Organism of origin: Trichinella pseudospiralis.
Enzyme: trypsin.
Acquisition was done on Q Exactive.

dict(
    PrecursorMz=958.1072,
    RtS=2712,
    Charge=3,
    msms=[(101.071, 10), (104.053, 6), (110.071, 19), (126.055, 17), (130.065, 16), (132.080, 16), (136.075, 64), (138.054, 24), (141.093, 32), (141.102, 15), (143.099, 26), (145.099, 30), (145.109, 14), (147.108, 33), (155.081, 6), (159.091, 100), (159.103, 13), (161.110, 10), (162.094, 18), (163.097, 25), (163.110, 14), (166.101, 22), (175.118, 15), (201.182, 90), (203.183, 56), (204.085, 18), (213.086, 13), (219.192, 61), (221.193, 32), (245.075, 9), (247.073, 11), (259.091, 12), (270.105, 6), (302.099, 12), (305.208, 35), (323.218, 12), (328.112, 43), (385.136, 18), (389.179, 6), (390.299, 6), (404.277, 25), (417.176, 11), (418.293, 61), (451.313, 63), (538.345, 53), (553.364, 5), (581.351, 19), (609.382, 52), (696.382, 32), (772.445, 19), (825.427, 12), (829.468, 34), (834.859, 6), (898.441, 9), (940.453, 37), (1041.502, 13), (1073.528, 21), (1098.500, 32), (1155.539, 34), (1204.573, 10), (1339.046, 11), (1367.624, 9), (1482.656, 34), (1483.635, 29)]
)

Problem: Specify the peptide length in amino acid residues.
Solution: 20 residues.

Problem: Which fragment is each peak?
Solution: 451.313 = y1, 538.345 = y2, 609.382 = y3, 772.445 = y4, 829.468 = y5, 1073.528 = y7, 1204.573 = y8, 418.293 = b1, 581.351 = b2, 696.382 = b3, 825.427 = b4, 940.453 = b5, 1041.502 = b6, 1098.500 = b7, 1155.539 = b8, 1367.624 = b10, 1482.656 = b11, 390.299 = a1, 553.364 = a2, 155.081 = int GP, 213.086 = int PD, 245.075 = int DE, 247.073 = int MD, 270.105 = int GPD, 302.099 = int DEG, 328.112 = int PDD, 104.053 = immonium M, 136.075 = immonium Y, 159.091 = immonium W, 305.208 = whole tag

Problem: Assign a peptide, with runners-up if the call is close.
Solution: [+304.2054]-LYDEDTGGPDDWMDEGYASK[+304.2054]
Est. probability: 0.99

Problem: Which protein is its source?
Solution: Transthyretin-like protein 46 (ttr-46, A0A0V1JIY3), residues 49 to 68.

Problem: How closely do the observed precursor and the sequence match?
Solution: The calculated m/z equals 958.1075; accordingly, the error equals -0.3 ppm.

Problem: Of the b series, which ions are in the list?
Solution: b1, b2, b3, b4, b5, b6, b7, b8, b10 and b11.

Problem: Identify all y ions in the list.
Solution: y1, y2, y3, y4, y5, y7 and y8.